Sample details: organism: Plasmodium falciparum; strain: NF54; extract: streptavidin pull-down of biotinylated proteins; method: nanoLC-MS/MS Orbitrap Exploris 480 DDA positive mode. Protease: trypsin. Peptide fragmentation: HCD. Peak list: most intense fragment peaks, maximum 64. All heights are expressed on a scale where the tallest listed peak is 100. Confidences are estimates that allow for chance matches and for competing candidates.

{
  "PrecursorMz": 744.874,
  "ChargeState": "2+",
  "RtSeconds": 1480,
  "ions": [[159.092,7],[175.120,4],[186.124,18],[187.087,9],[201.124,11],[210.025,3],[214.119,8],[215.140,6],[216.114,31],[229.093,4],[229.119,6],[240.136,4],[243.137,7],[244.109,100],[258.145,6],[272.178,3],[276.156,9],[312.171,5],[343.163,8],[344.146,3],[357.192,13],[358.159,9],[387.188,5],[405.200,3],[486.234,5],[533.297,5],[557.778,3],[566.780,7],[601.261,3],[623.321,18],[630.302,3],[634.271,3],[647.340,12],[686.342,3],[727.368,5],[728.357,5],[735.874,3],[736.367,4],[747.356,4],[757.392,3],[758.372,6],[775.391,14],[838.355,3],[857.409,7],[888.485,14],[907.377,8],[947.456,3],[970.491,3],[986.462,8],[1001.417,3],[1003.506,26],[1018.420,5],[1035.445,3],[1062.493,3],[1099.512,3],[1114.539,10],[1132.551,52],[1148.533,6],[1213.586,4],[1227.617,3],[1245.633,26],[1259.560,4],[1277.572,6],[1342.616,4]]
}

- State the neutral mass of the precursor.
  Take the m/z, subtract 1.00728, multiply what remains by 2, and you get 1487.733 Da.

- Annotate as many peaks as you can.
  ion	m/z
y2 +EK	276.156
y3 +E	405.200
y4 +K	533.297
y5 +N	647.340
y6 +Q	775.391
y7 +I	888.485
y8 +D	1003.506
y9 +E	1132.551
y9^2	566.780
y10 +I	1245.633
y10^2	623.321
b2 +GW	244.109
b3 +I	357.192
b4 +E	486.234
b5 +D	601.261
b10	1213.586
b11 +E	1342.616
y2-H2O	258.145
y3-H2O	387.188
y5-NH3	630.302
y6-H2O	757.392
y6-NH3	758.372
y9-H2O	1114.539
y9-H2O^2	557.778
y10-H2O	1227.617
a2	216.114
precursor-H2O^2	735.874
precursor-NH3^2	736.367
int DI-CO	201.124
int DI	229.119
int IED	358.159
immonium W	159.092

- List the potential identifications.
  1) GWIEDIQNKEEK - 99%

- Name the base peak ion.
  The peak at m/z 244.109 comes from b2, that is, the first 2 residues (GW), charge 1+.

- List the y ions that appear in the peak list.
  y2, y3, y4, y5, y6, y7, y8, y9 and y10.

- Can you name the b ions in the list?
  b2, b3, b4, b5, b10 and b11.